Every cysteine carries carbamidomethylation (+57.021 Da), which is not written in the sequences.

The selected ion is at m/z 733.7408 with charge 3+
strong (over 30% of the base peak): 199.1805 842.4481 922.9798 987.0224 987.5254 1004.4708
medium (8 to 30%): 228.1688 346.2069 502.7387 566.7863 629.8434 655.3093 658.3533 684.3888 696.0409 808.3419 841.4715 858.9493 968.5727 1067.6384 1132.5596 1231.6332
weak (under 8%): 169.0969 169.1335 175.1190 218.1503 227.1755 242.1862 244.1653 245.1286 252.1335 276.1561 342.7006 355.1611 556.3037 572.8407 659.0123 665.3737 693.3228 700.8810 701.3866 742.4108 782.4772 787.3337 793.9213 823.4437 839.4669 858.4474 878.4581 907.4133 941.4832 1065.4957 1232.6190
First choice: ILKEANLSVVKPVDTMDGAAK
Confidence: 99%
Formula: C96H167N25O31S
Monoisotopic mass: 2198.1981 Da
Mass error: +1.1 ppm
Cleavages seen: 13 of 20
Protein match: Succinate--CoA ligase [ADP-forming] subunit beta (sucC, Q0RRK0)
Residues: 375-395
Marked peaks: 218.1503 y2, 346.2069 y4, 693.3228 y7, 808.3419 y8, 907.4133 y9, 1004.4708 y10, 502.7387 y10++, 1132.5596 y11, 566.7863 y11++, 1231.6332 y12, 858.4474 y17++, 922.9798 y18++, 987.0224 y19++, 658.3533 y19+++, 696.0409 y20+++, 227.1755 b2, 782.4772 b7, 968.5727 b9, 1067.6384 b10, 169.1335 b3-H2O++, 199.1805 a2, 228.1688 internal-VK, 242.1862 internal-LK, 858.9493 y17++ iso1, 987.5254 y19++ iso1

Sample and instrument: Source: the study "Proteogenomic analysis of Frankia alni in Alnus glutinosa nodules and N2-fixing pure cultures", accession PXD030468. Sample organism: Frankia alni. Sample details: strain: ACN14a. Digestion of the proteins employed trypsin. Note that the instrument was Q Exactive HF.